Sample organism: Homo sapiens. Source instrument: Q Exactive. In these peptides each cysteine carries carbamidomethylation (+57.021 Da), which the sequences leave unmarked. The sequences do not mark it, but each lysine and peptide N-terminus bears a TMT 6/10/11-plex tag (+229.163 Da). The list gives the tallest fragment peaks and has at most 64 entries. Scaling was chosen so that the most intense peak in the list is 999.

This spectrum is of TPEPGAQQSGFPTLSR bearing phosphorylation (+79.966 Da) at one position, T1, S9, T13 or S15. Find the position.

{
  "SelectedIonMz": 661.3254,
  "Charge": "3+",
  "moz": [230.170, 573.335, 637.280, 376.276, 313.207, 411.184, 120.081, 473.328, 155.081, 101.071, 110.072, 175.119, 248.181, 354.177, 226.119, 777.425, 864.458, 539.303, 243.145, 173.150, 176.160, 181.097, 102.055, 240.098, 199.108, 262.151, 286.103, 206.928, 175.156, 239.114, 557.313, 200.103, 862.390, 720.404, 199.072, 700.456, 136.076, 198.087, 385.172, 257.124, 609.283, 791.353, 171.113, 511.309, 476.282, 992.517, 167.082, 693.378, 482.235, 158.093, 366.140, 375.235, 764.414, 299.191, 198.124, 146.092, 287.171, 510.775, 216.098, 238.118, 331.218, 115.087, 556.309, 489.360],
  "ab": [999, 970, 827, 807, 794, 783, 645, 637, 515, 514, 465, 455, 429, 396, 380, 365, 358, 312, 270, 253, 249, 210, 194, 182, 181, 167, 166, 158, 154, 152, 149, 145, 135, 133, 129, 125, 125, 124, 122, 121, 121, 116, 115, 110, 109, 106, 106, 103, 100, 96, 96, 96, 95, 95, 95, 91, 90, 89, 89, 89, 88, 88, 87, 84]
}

Site = T1; peptide = T(ph)PEPGAQQSGFPTLSR. b1 at 411.184, b3 at 637.280 and y8 at 864.458 will fit T1 but will not fit S9. T1 accounts for b1 at 411.184, y5 at 573.335 and b3 at 637.280, which T13 cannot do. Checked against b1 at 411.184, y5 at 573.335 and b3 at 637.280: T1 fits, no fit for S15.

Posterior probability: 0.99
Peak assignments: Q immonium 101.071 | E immonium 102.055 | F immonium 120.081 | y1-NH3 158.093 | y1 175.119 | internal PGA 226.119 | whole tag 230.170 | internal GAQ 257.124 | y2 262.151 | y5++ 287.171 | internal PGAQ 354.177 | y3 375.235 | b1 411.184 | y4 476.282 | internal PGAQQ 482.235 | b3-H3PO4 539.303 | y5-NH3 556.309 | y5 573.335 | a3 609.283 | b3 637.280 | b5-H3PO4 693.378 | y6 720.404 | b6-H3PO4 764.414 | y7 777.425 | b5 791.353 | b6 862.390 | y8 864.458 | y9 992.517